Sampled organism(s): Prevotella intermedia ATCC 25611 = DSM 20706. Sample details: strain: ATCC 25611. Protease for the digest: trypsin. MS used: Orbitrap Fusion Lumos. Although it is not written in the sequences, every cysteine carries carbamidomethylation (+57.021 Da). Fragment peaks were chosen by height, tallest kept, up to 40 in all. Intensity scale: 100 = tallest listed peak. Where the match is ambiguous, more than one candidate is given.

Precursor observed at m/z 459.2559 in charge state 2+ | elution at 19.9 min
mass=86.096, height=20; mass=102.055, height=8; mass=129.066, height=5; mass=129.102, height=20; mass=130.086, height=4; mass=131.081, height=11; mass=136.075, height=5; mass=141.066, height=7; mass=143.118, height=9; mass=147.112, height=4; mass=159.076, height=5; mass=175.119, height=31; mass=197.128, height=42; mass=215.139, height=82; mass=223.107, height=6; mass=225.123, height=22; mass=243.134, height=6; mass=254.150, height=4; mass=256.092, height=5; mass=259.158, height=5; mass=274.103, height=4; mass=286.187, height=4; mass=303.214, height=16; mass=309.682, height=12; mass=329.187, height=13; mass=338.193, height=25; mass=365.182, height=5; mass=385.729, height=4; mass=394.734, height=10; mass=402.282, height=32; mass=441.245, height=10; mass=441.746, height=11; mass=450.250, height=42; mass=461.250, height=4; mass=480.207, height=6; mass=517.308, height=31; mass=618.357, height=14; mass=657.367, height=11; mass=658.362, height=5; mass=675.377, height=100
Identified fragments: 86.096 (L/I immonium); 102.055 (a1); 131.081 (internal GT-28); 141.066 (internal GT-18); 159.076 (internal GT); 175.119 (y1); 215.139 (a2); 225.123 (b2-18); 243.134 (b2); 256.092 (internal GTD-18); 259.158 (y4(2+)); 274.103 (internal GTD); 286.187 (y2-17); 303.214 (y2); 309.682 (y5(2+)); 329.187 (y6-18(2+)); 338.193 (y6(2+)); 385.729 (y7-18(2+)); 394.734 (y7(2+)); 402.282 (y3); 450.250 (precursor-18(2+)); 517.308 (y4); 618.357 (y5); 657.367 (y6-18); 675.377 (y6)
Candidates, best first:
  ELGTDVKR | 99%
Modified residues: none
Calculated monoisotopic mass: 916.4978 Da
Matched intensity: 79%
Bonds covered: 7 of 7
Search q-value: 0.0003
Protein's organism: Prevotella intermedia
Observed mass: 916.497 Da